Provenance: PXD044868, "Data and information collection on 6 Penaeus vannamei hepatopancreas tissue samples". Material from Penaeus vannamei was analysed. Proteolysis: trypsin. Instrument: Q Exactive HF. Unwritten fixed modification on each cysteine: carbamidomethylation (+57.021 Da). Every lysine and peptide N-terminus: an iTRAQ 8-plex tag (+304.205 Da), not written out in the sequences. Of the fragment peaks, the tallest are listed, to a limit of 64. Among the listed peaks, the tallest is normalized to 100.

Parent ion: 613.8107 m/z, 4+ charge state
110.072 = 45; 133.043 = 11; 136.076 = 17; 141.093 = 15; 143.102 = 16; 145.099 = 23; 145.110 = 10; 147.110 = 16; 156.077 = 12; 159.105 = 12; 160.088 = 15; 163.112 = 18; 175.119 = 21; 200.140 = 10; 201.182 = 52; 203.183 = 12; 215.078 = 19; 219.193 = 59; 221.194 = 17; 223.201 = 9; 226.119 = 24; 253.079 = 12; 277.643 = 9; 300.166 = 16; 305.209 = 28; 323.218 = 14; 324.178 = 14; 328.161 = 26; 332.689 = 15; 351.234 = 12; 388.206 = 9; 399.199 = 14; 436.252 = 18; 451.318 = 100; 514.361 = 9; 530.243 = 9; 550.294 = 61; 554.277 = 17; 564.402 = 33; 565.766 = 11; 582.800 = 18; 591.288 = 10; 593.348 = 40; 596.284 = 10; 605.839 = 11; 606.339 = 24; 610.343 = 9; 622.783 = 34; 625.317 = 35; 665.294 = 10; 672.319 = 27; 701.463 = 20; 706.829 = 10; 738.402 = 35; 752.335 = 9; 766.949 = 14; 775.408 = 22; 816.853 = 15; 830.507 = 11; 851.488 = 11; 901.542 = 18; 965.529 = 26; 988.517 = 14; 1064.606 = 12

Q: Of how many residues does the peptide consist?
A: Peptide length = 17 residues.

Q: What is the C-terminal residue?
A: That is lysine (K).

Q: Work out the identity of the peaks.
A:
y1	451.318
y2	564.402
b7 2+	530.243
b8 2+	565.766
b9 2+	622.783
b10 2+	672.319
b11 2+	752.335
b12 2+	816.853
H immonium	110.072
C(cam) immonium	133.043

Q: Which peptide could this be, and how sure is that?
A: GCADDVHANVCEAANLK
Estimated confidence: very strong, 99%
Probable co-eluting peptide: MNPQVNIIAHQNR [z=3] - y1 175.119, b2 550.294, y4 554.277, y5 625.317, y6 738.402, b4 775.408, y7 851.488, y8 965.529, b6 988.517